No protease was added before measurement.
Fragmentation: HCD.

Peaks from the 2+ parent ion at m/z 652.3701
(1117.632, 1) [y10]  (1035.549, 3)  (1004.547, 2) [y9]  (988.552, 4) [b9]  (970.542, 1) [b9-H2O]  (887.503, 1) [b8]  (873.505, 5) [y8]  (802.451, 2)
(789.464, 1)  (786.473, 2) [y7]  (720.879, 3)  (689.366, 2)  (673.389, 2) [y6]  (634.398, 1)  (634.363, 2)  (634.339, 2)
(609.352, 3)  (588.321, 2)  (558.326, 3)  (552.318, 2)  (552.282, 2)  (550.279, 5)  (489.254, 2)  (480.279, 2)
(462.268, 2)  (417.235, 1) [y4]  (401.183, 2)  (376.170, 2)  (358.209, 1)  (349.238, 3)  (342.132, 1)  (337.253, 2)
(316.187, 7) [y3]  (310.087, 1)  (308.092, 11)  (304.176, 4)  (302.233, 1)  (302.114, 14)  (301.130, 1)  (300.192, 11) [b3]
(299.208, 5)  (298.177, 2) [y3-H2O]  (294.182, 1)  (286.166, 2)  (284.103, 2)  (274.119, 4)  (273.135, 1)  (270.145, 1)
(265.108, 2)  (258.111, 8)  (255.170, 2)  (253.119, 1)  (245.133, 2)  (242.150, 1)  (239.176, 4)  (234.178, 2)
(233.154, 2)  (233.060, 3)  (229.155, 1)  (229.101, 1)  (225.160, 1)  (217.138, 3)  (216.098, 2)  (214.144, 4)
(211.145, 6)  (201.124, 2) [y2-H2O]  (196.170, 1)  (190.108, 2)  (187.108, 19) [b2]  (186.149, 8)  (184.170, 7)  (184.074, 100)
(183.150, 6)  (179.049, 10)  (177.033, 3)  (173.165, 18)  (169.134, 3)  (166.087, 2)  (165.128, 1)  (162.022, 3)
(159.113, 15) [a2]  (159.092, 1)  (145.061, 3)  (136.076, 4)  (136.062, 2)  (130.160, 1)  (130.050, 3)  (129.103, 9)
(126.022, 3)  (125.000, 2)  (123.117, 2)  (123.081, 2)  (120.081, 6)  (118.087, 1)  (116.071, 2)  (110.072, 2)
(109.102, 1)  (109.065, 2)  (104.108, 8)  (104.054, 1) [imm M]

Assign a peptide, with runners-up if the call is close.
SVLMSLKQTPLS - secure, 99%

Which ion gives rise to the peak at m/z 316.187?
The signal at m/z 316.187 corresponds to y3, namely the last 3 residues (PLS), charge 1+.